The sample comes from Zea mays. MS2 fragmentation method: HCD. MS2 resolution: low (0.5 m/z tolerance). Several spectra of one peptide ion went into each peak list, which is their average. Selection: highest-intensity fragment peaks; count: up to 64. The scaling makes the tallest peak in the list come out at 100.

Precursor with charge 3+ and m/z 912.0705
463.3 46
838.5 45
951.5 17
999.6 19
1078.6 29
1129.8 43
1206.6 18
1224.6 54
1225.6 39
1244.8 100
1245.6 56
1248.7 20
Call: VM(ox)DDFDTSRNDVVEQEEFVQGMK, 60%
Ions assigned:
463.3 46 y4
838.5 45 y7
951.5 17 ?
999.6 19 ?
1078.6 29 y9-NH3 or b18-NH3^2
1129.8 43 y19^2
1206.6 18 y10-H2O
1224.6 54 y10
1225.6 39 y10+i
1244.8 100 y21^2
1245.6 56 ?
1248.7 20 ?